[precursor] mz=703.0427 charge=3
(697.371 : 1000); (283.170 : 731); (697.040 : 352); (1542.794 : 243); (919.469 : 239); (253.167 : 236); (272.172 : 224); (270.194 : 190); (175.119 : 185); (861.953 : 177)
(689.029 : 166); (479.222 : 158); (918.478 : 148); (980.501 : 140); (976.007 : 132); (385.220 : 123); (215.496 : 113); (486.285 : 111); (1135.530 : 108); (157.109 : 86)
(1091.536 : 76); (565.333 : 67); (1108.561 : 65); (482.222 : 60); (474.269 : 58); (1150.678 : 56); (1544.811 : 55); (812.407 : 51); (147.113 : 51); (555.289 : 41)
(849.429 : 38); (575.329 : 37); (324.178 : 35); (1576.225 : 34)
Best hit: IRDKGTTQVQGGTAEHRPR (very likely)
PTMs: none | Molecular formula: C86H147N33O29 | Precursor error: +1.0 ppm | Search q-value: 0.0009 | Organism: Mus musculus | Measured neutral mass: 2106.106 Da | Order not shown by the fragments: I1-R2, K4-V9, G11-E15, H16-R17
Assigned peaks:
(697.371 : 1000) parent-NH3(3+); (283.170 : 731) y4(2+); (697.040 : 352) parent-H2O(3+); (1542.794 : 243) b15; (919.469 : 239) y17(2+); (253.167 : 236) b2-NH3; (272.172 : 224) y2; (270.194 : 190) b2; (175.119 : 185) y1; (861.953 : 177) y16(2+)
(689.029 : 166) ?; (479.222 : 158) ?; (918.478 : 148) b17(2+); (980.501 : 140) y9; (976.007 : 132) ?; (385.220 : 123) b3; (215.496 : 113) ?; (486.285 : 111) ?; (1135.530 : 108) ?; (157.109 : 86) y1-H2O
(1091.536 : 76) y10-NH3; (565.333 : 67) y4; (1108.561 : 65) y10; (482.222 : 60) ?; (474.269 : 58) ?; (1150.678 : 56) ?; (1544.811 : 55) ?; (812.407 : 51) ?; (147.113 : 51) ?; (555.289 : 41) ?
(849.429 : 38) y7-NH3; (575.329 : 37) ?; (324.178 : 35) ?; (1576.225 : 34) ?

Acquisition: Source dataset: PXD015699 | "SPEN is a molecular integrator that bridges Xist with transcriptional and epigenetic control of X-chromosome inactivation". The origin of the sample is Mus musculus. Conditions of this sample: material: nuclear extract; extract: GFP-trap immunoprecipitate. Digestion enzyme: trypsin. Spectra were recorded on Q Exactive HF-X using HCD fragmentation.